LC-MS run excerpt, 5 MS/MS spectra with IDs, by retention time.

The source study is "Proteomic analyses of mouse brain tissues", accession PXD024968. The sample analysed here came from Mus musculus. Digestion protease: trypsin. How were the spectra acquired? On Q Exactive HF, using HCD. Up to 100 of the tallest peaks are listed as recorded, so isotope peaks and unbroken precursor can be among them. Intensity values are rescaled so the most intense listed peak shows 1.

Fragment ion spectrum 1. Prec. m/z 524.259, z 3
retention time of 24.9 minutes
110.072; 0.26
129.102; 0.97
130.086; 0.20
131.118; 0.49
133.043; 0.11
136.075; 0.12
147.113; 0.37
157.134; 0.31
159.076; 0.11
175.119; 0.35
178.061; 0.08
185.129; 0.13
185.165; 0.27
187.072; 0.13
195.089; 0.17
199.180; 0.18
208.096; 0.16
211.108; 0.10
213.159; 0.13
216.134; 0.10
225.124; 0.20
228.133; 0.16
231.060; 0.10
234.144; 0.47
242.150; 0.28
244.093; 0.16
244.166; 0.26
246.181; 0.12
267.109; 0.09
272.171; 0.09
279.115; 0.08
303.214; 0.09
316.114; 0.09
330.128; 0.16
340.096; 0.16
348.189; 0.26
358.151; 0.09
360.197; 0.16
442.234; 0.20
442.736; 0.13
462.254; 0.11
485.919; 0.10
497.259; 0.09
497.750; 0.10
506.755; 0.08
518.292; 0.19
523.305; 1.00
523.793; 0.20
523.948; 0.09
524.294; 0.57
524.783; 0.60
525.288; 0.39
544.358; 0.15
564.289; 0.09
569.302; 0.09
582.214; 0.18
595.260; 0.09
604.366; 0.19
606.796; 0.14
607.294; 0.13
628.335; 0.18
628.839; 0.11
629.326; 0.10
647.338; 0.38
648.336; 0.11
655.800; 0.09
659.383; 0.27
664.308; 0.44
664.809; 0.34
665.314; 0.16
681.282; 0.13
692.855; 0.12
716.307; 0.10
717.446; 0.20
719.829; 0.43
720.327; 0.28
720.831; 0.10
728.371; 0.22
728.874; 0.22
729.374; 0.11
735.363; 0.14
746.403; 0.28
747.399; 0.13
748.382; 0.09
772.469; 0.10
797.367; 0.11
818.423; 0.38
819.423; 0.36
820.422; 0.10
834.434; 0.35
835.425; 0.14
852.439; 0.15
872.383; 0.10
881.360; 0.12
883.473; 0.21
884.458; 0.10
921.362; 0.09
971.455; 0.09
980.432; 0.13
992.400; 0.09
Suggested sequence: ADEKNPEDPLSEVK
Assignment confidence: high
PTMs: none; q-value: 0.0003; Protein: Pecanex-like protein 1 (Pcnx1, Q9QYC1); Position in protein: 1237-1250
Identified fragments: 129.102 [y1-H2O] | 147.113 [y1] | 130.086 [y1-NH3] | 628.335 [y11²⁺] | 187.072 [b2] | 246.181 [y2] | 692.855 [y12²⁺] | 881.360 [b8-H2O] | 159.076 [a2] | 462.254 [y4] | 628.839 [y11²⁺ isotope] | 316.114 [b3] | 564.289 [y10²⁺]

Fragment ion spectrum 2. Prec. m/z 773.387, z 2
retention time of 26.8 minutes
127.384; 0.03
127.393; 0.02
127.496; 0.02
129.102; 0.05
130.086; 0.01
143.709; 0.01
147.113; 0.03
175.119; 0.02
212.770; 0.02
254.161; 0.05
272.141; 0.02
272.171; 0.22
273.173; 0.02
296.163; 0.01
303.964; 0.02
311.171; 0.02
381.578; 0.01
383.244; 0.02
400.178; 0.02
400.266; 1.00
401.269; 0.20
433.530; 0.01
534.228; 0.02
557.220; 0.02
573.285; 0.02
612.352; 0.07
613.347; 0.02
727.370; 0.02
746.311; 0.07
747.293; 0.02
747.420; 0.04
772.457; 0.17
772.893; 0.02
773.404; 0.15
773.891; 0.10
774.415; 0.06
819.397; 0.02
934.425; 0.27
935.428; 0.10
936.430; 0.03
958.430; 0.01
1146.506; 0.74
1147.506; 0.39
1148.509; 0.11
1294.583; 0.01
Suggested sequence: LTADFRDDPDPRK
Assignment confidence: high
PTMs: none; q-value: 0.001; Protein: Aspartate aminotransferase, cytoplasmic (Got1, P05201); Position in protein: 21-33
Identified fragments: 400.266 [y3] | 1146.506 [b10] | 1147.506 [b10 isotope] | 934.425 [b8] | 401.269 [y3 isotope] | 1148.509 [b10 2nd isotope] | 935.428 [b8 isotope] | 612.352 [y5] | 129.102 [y1-H2O] | 254.161 [internal PR] | 147.113 [y1] | 936.430 [b8 2nd isotope] | 383.244 [y3-NH3] | 727.370 [y6] | 819.397 [b7] | 573.285 [y9²⁺] | 534.228 [internal DFRD] | 130.086 [y1-NH3]

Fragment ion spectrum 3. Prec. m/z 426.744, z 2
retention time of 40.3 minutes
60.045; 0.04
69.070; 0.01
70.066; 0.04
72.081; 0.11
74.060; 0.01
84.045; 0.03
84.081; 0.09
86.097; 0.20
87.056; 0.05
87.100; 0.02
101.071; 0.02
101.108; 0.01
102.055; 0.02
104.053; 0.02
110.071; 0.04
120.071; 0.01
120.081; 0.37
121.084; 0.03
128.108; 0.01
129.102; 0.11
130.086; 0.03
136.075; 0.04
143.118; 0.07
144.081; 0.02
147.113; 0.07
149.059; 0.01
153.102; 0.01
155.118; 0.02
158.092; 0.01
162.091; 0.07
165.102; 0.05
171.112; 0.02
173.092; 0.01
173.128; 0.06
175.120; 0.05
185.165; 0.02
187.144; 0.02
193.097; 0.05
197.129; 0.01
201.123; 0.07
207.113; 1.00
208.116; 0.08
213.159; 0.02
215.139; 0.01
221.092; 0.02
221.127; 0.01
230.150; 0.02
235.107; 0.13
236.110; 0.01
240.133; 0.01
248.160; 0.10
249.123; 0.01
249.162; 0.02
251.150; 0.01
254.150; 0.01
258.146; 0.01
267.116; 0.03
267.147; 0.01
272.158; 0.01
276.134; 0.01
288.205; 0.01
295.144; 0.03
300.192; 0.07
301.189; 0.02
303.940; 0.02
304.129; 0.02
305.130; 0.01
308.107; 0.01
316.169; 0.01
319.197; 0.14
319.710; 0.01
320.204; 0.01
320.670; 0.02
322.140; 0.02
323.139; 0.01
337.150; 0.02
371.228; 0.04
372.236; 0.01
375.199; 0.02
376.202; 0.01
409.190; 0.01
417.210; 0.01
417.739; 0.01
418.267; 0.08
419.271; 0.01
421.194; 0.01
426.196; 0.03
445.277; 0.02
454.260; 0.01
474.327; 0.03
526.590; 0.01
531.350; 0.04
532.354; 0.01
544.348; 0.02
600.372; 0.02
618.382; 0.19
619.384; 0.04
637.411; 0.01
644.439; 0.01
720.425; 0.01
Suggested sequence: SFSLVATK
Assignment confidence: very high
PTMs: none; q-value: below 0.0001; Protein: Tropomodulin-4 (Tmod4, Q9JLH8); Position in protein: 228-235
Identified fragments: 207.113 [a2] | 120.081 [Imm-F] | 86.097 [Imm-L/I] | 618.382 [y6] | 319.197 [y3] | 235.107 [b2] | 72.081 [Imm-V] | 129.102 [y1-H2O] | 248.160 [y2] | 84.081 [Imm-K-NH3] | 208.116 [a2 isotope] | 418.267 [y4] | 201.123 [y4-NH3²⁺] | 143.118 [internal VA-CO] | 147.113 [y1] | 300.192 [internal SLV] | 619.384 [y6 isotope] | 60.045 [a1] | 531.350 [y5] | 371.228 [internal SLVA] | 130.086 [y1-NH3] | 121.084 [Imm-F isotope] | 322.140 [b3] | 171.112 [internal VA] | 185.165 [internal LV-CO] | 304.129 [b3-H2O] | 600.372 [y6-H2O] | 230.150 [y2-H2O] | 301.189 [y3-H2O] | 213.159 [internal LV] | 249.162 [y2 isotope] | 87.100 [Imm-L/I isotope] | 173.092 [internal AT] | 236.110 [b2 isotope] | 74.060 [Imm-T] | 532.354 [y5 isotope] | 419.271 [y4 isotope] | 417.739 [p-H2O²⁺] | 417.210 [b4-H2O] | 320.204 [y3 isotope] | 305.130 [b3-H2O isotope] | 101.108 [Imm-K]

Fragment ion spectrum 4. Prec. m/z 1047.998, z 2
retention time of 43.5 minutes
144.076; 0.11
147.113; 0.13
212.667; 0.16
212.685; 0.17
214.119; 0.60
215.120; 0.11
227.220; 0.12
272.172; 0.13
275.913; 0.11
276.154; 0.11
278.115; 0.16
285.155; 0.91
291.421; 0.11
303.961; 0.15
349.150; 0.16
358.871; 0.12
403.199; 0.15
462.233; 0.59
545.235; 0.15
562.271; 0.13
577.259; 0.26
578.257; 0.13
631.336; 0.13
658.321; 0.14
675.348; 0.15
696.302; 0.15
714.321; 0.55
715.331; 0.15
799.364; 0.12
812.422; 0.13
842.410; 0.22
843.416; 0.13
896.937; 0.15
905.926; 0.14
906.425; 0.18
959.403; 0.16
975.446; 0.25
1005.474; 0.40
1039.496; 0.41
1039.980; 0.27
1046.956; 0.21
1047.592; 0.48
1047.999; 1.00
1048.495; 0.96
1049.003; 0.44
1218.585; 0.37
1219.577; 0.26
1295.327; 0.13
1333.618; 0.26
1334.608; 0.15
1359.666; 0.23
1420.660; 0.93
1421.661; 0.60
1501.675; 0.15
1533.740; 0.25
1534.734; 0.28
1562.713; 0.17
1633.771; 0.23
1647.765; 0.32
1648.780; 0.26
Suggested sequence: VNAYNLSDNVYKHDWEK
Assignment confidence: very high
PTMs: none; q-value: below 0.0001; Protein: Nebulin (Neb, A0A571BF58); Position in protein: 793-809
Identified fragments: 1047.999 [p²⁺] | 1048.495 [p²⁺ isotope] | 1420.660 [y11] | 285.155 [b3] | 214.119 [b2] | 1421.661 [y11 isotope] | 462.233 [y3] | 714.321 [y5] | 1049.003 [p²⁺ 2nd isotope] | 1039.496 [p-NH3²⁺] | 1005.474 [y7] | 1218.585 [y9] | 1647.765 [y13] | 1534.734 [y12 isotope] | 1333.618 [y10] | 1648.780 [y13 isotope] | 577.259 [y4] | 1533.740 [y12] | 1633.771 [b14] | 842.410 [y6] | 906.425 [y14²⁺ isotope] | 278.115 [internal YN] | 349.150 [internal NAY] | 675.348 [b6] | 696.302 [y5-H2O] | 545.235 [b5-NH3] | 715.331 [y5 isotope] | 905.926 [y14²⁺] | 658.321 [b6-NH3] | 562.271 [b5] | 578.257 [y4 isotope] | 843.416 [y6 isotope] | 147.113 [y1] | 276.154 [y2] | 215.120 [b2 isotope]

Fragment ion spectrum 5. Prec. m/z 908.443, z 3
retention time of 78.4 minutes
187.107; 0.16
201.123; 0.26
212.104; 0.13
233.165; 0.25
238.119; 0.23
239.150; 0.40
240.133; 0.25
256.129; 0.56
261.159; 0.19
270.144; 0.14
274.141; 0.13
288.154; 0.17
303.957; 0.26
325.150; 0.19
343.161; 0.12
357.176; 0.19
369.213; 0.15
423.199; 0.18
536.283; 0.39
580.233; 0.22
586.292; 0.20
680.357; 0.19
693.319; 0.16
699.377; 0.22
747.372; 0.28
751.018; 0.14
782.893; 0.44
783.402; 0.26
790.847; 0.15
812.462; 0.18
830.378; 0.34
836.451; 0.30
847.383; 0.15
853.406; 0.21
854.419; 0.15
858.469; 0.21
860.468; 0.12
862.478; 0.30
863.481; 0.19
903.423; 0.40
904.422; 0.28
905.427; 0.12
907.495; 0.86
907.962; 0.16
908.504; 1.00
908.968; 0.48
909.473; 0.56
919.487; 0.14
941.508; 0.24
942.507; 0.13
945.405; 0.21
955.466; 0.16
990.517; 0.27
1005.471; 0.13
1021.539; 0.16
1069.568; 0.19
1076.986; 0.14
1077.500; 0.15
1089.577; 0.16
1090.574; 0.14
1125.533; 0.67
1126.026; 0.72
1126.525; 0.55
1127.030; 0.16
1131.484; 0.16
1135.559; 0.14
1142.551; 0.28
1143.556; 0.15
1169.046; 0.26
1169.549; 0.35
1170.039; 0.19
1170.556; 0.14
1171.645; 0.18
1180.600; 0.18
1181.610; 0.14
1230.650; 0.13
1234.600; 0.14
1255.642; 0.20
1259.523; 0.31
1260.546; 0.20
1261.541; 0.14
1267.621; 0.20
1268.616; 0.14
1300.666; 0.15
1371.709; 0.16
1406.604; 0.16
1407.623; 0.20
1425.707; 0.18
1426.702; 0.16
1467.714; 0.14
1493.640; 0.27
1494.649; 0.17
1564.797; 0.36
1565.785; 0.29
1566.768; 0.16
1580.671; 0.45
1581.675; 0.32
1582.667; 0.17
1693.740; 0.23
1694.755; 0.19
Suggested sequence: VSSISPGSTTLLSSFGAWDHIC[+57.0215]NMR
Assignment confidence: high
PTMs: carbamidomethylation on C22; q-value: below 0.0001; Protein: Ubiquinone biosynthesis monooxygenase COQ6, mitochondrial (Coq6, Q8R1S0); Position in protein: 95-119
Identified fragments: 1126.026 [y20²⁺ isotope] | 1125.533 [y20²⁺] | 256.129 [b3-H2O] | 1126.525 [y20²⁺ 2nd isotope] | 1580.671 [y13] | 1169.549 [y21²⁺ isotope] | 830.378 [y6] | 1581.675 [y13 isotope] | 1259.523 [y10] | 1493.640 [y12] | 1169.046 [y21²⁺] | 1693.740 [y14] | 580.233 [y4] | 945.405 [y7] | 1694.755 [y14 isotope] | 1494.649 [y12 isotope] | 288.154 [internal SSI] | 1582.667 [y13 2nd isotope] | 1127.030 [y20²⁺ 3rd isotope] | 1406.604 [y11] | 693.319 [y5] | 187.107 [b2] | 1131.484 [y8] | 369.213 [b4-H2O] | 790.847 [y13²⁺] | 847.383 [y14²⁺] | 270.144 [internal SSI-H2O] | 1076.986 [y19²⁺] | 274.141 [b3] | 1230.650 [b13] | 343.161 [internal PGST]